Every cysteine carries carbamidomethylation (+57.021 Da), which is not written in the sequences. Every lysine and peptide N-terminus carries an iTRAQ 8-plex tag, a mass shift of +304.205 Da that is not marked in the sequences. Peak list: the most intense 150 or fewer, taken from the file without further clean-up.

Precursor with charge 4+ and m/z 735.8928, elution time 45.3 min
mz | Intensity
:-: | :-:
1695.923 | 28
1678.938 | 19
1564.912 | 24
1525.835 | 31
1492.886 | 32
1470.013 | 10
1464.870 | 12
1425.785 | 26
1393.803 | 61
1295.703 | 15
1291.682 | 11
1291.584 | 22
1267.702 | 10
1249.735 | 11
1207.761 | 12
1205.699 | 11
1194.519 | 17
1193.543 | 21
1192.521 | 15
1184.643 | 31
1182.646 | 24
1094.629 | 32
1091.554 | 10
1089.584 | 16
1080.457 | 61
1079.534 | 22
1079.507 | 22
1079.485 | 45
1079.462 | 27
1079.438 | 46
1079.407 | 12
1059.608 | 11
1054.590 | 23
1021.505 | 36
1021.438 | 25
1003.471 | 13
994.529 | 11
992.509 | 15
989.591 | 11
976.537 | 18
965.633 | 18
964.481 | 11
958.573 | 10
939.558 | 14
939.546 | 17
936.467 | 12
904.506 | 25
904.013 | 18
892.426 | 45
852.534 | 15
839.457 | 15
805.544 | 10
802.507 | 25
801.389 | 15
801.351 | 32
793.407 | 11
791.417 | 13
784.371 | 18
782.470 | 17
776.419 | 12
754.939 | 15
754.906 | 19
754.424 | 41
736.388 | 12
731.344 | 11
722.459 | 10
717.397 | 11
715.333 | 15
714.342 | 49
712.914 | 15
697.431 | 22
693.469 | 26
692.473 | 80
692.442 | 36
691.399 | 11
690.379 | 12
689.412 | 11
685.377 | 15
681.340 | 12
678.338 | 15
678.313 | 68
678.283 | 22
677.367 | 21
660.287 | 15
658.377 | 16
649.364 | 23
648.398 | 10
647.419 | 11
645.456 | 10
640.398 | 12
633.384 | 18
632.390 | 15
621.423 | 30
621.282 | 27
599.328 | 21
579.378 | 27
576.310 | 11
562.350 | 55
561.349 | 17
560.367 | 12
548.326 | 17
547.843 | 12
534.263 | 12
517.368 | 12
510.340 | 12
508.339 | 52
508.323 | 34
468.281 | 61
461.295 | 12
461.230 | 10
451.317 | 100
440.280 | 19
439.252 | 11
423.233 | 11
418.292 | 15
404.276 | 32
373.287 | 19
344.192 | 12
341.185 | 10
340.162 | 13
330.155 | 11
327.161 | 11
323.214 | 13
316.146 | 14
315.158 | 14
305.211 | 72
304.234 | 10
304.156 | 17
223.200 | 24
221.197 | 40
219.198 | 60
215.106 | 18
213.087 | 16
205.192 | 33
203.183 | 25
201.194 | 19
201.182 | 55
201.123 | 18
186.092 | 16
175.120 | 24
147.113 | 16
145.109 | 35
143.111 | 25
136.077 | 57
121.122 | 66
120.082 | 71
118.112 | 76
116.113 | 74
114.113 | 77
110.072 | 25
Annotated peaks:
y1	175.120
y2	304.156
y4	534.263
y5	621.282
y6	678.313
y8	892.426
b1	418.292
b3	965.633
b4^2+	547.843
b5	1207.761
b7	1393.803
b8	1492.886
b9^2+	782.470
b11^2+	904.013
y6-18	660.287
y9-18	1003.471
intact tag	305.211
reporter ion	114.113
reporter ion	116.113
reporter ion	118.112
reporter ion	121.122
Peptide: LKDEIADVANEIETLGSTEER (very likely, 90%)
Modifications: only the fixed ones | Chemical formula: C111[13C]14H210N32[15N]2O46 | Matched intensity: 21% | Cleavages seen: 14 of 20 | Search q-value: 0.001

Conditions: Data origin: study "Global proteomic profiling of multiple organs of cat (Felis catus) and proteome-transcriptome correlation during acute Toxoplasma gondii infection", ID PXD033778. The sample was prepared from Felis catus. Conditions of this sample: time: 7 days post-infection. The sample was digested using trypsin. The mass spectrometer used for acquisition was TripleTOF 5600.